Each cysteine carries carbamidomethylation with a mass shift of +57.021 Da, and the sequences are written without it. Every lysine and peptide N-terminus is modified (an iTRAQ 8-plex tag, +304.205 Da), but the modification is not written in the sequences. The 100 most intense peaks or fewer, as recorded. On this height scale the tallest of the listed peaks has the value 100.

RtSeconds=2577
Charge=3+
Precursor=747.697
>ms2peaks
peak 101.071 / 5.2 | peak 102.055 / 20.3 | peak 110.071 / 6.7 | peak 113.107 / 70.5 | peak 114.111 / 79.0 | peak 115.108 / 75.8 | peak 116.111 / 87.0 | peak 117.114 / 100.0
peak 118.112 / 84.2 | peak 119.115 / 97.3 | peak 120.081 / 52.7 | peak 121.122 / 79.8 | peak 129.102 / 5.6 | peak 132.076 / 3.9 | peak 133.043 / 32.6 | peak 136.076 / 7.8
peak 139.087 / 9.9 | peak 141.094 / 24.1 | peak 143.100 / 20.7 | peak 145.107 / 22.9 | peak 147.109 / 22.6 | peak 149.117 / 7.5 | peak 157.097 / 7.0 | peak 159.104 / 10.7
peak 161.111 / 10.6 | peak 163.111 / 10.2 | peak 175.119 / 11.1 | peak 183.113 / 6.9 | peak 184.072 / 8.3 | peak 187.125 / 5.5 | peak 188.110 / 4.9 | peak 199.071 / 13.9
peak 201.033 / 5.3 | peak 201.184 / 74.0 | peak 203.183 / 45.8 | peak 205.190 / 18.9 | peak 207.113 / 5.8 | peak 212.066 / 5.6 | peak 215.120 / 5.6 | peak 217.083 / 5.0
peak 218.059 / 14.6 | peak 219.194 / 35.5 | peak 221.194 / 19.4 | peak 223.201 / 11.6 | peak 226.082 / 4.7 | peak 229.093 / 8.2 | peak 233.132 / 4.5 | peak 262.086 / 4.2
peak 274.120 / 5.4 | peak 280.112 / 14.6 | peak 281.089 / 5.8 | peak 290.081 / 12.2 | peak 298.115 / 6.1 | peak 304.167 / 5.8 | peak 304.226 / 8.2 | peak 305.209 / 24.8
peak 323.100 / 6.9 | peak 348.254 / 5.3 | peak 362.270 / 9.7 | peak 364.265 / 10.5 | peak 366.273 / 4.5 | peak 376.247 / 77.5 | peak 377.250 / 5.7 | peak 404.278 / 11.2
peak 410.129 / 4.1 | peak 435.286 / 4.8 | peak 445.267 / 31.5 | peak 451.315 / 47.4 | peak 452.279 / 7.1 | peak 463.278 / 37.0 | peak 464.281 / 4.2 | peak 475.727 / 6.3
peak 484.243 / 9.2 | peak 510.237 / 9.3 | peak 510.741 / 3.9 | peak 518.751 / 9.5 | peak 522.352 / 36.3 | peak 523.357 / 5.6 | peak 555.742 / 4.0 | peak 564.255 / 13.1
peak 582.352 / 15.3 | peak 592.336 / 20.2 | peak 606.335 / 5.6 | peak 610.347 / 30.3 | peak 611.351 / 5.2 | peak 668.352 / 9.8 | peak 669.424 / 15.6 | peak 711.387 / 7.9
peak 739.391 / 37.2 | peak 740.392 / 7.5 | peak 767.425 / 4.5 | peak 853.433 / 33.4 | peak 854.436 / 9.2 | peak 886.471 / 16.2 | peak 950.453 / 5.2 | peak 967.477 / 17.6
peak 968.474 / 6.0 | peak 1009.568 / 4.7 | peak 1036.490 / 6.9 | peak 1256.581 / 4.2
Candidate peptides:
1. ASFENNCEVGCFAK [0.99]
Modifications: only the fixed ones
Chemical formula: C82[13C]14H149N25[15N]2O30S2
Theoretical neutral mass: 2240.0815 Da
Bonds covered: 10 of 13
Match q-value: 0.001
Stretches of unproven order: C7-V9, G10-C11
Explained peaks:
117.114  tag reporter
119.115  tag reporter
116.111  tag reporter
118.112  tag reporter
121.122  tag reporter
114.111  tag reporter
376.247  b1
115.108  tag reporter
113.107  tag reporter
451.315  y1
739.391  b4
463.278  b2
522.352  y2
853.433  b5
133.043  Imm-C(cam)
445.267  b2-H2O
610.347  b3
305.209  whole tag
102.055  Imm-E
592.336  b3-H2O
967.477  b6
886.471  y5
669.424  y3
582.352  a3
854.436  b5 iso1
711.387  a4
740.392  b4 iso1
968.474  b6 iso1
377.250  b1 iso1
523.357  y2 iso1
348.254  a1
950.453  b6-NH3
611.351  b3 iso1
435.286  a2
464.281  b2 iso1

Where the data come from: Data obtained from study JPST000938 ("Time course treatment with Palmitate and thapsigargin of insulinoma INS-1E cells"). Sample: Rattus rattus. Sample details: material: INS-1E insulinoma cells; strain: INS-1E. Digest: trypsin. The peptide ions were fragmented by HCD; the mass spectrometer was LTQ Orbitrap Velos.